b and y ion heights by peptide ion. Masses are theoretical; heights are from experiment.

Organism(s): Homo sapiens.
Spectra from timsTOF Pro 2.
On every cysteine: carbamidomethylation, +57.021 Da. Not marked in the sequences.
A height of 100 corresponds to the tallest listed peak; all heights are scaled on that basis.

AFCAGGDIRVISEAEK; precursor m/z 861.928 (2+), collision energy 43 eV
mz: 347.193; rel: 42; annotation: y3
mz: 379.143; rel: 100; annotation: b3
mz: 676.351; rel: 78; annotation: y6
mz: 679.250; rel: 66; annotation: b7
mz: 931.521; rel: 47; annotation: y8
mz: 1044.605; rel: 71; annotation: y9
mz: 1160.588; rel: 74; annotation: b11
mz: 1376.663; rel: 44; annotation: b13
mz: 1447.700; rel: 8; annotation: b14
mz: 1576.742; rel: 33; annotation: b15

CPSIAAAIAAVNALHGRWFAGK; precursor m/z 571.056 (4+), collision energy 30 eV
mz: 258.091; rel: 6; annotation: b2
mz: 275.171; rel: 7; annotation: y3
mz: 345.123; rel: 4; annotation: b3
mz: 411.224; rel: 13; annotation: y7^2
mz: 422.240; rel: 7; annotation: y4
mz: 458.207; rel: 3; annotation: b4
mz: 479.754; rel: 7; annotation: y8^2
mz: 529.244; rel: 23; annotation: b5
mz: 536.296; rel: 18; annotation: y9^2
mz: 571.815; rel: 16; annotation: y10^2
mz: 600.281; rel: 15; annotation: b6
mz: 608.319; rel: 12; annotation: y5
mz: 628.836; rel: 25; annotation: y11^2
mz: 671.318; rel: 68; annotation: b7
mz: 678.370; rel: 45; annotation: y12^2
mz: 713.889; rel: 34; annotation: y13^2
mz: 749.407; rel: 100; annotation: y14^2
mz: 784.402; rel: 20; annotation: b8
mz: 805.949; rel: 22; annotation: y15^2
mz: 821.442; rel: 6; annotation: y7
mz: 841.468; rel: 8; annotation: y16^2
mz: 855.439; rel: 6; annotation: b9
mz: 912.505; rel: 12; annotation: y18^2
mz: 926.476; rel: 7; annotation: b10
mz: 958.501; rel: 10; annotation: y8
mz: 1071.585; rel: 5; annotation: y9
mz: 1142.622; rel: 1; annotation: y10
mz: 1256.665; rel: 11; annotation: y11

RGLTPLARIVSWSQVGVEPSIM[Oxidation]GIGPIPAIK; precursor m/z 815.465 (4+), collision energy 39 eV
mz: 260.197; rel: 46; annotation: y2
mz: 331.234; rel: 36; annotation: y3
mz: 404.768; rel: 28; annotation: y8^2
mz: 428.287; rel: 85; annotation: y4
mz: 525.314; rel: 47; annotation: b5
mz: 539.348; rel: 40; annotation: b10^2
mz: 582.864; rel: 29; annotation: b11^2
mz: 638.424; rel: 40; annotation: y6
mz: 655.381; rel: 82; annotation: y13^2
mz: 675.904; rel: 84; annotation: b12^2
mz: 695.445; rel: 100; annotation: y7
mz: 719.420; rel: 70; annotation: b13^2
mz: 769.437; rel: 69; annotation: y15^2
mz: 783.449; rel: 42; annotation: b14^2
mz: 808.529; rel: 31; annotation: y8
mz: 832.983; rel: 73; annotation: b15^2
mz: 861.494; rel: 94; annotation: b16^2
mz: 865.537; rel: 68; annotation: b8
mz: 865.551; rel: 62; annotation: y9
mz: 911.028; rel: 76; annotation: b17^2
mz: 911.511; rel: 97; annotation: y18^2
mz: 975.550; rel: 60; annotation: b18^2
mz: 1012.586; rel: 28; annotation: y10
mz: 1024.076; rel: 42; annotation: b19^2
mz: 1067.592; rel: 32; annotation: b20^2
mz: 1124.134; rel: 78; annotation: b21^2
mz: 1125.670; rel: 58; annotation: y11
mz: 1197.652; rel: 49; annotation: b22^2
mz: 1197.659; rel: 32; annotation: y23^2
mz: 1212.702; rel: 33; annotation: y12
mz: 1226.162; rel: 33; annotation: b23^2
mz: 1282.704; rel: 56; annotation: b24^2
mz: 1309.755; rel: 45; annotation: y13
mz: 1311.215; rel: 37; annotation: b25^2
mz: 1311.228; rel: 41; annotation: y25^2
mz: 1359.742; rel: 42; annotation: b26^2
mz: 1416.284; rel: 31; annotation: b27^2
mz: 1438.797; rel: 13; annotation: y14
mz: 1466.820; rel: 24; annotation: y28^2
mz: 1664.959; rel: 12; annotation: b15

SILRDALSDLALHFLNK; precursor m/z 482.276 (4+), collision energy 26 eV
mz: 261.156; rel: 31; annotation: y2
mz: 261.158; rel: 54; annotation: y4^2
mz: 293.171; rel: 43; annotation: b5^2
mz: 328.690; rel: 45; annotation: b6^2
mz: 329.687; rel: 52; annotation: y5^2
mz: 374.240; rel: 33; annotation: y3
mz: 385.232; rel: 27; annotation: b7^2
mz: 386.229; rel: 27; annotation: y6^2
mz: 421.748; rel: 27; annotation: y7^2
mz: 428.748; rel: 21; annotation: b8^2
mz: 470.309; rel: 19; annotation: b4
mz: 478.290; rel: 36; annotation: y8^2
mz: 521.308; rel: 51; annotation: y4
mz: 535.803; rel: 17; annotation: y9^2
mz: 579.319; rel: 38; annotation: y10^2
mz: 585.336; rel: 45; annotation: b5
mz: 635.861; rel: 21; annotation: y11^2
mz: 656.373; rel: 100; annotation: b6
mz: 658.367; rel: 55; annotation: y5
mz: 769.457; rel: 22; annotation: b7
mz: 771.451; rel: 29; annotation: y6
mz: 776.928; rel: 31; annotation: b14^2
mz: 842.488; rel: 61; annotation: y7
mz: 856.489; rel: 23; annotation: b8
mz: 955.572; rel: 25; annotation: y8
mz: 971.516; rel: 18; annotation: b9
mz: 1070.599; rel: 20; annotation: y9
mz: 1084.600; rel: 21; annotation: b10
mz: 1155.637; rel: 3; annotation: b11
mz: 1157.631; rel: 17; annotation: y10

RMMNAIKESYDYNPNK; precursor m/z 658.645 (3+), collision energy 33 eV
mz: 358.208; rel: 100; annotation: y3
mz: 419.189; rel: 76; annotation: b3
mz: 487.749; rel: 61; annotation: b8^2
mz: 531.265; rel: 90; annotation: b9^2
mz: 533.232; rel: 61; annotation: b4
mz: 604.269; rel: 67; annotation: b5
mz: 635.315; rel: 62; annotation: y5
mz: 670.310; rel: 44; annotation: b11^2
mz: 685.833; rel: 54; annotation: y11^2
mz: 717.353; rel: 64; annotation: b6
mz: 750.342; rel: 38; annotation: y6
mz: 751.842; rel: 85; annotation: b12^2
mz: 808.863; rel: 93; annotation: b13^2
mz: 845.448; rel: 44; annotation: b7
mz: 909.413; rel: 52; annotation: y15^2
mz: 913.405; rel: 54; annotation: y7
mz: 914.411; rel: 38; annotation: b15^2
mz: 1000.437; rel: 64; annotation: y8
mz: 1129.480; rel: 25; annotation: y9
mz: 1257.575; rel: 23; annotation: y10
mz: 1339.613; rel: 18; annotation: b11
mz: 1616.720; rel: 46; annotation: b13

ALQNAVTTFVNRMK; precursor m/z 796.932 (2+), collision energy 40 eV
mz: 313.187; rel: 100; annotation: b3
mz: 427.230; rel: 61; annotation: b4
mz: 434.254; rel: 70; annotation: y3
mz: 498.267; rel: 81; annotation: b5
mz: 548.297; rel: 76; annotation: y4
mz: 597.336; rel: 98; annotation: b6
mz: 647.366; rel: 74; annotation: y5
mz: 698.383; rel: 87; annotation: b7
mz: 794.434; rel: 46; annotation: y6
mz: 799.431; rel: 92; annotation: b8
mz: 895.482; rel: 86; annotation: y7
mz: 996.530; rel: 81; annotation: y8
mz: 1095.598; rel: 57; annotation: y9
mz: 1166.635; rel: 36; annotation: y10
mz: 1280.678; rel: 80; annotation: y11
mz: 1408.737; rel: 23; annotation: y12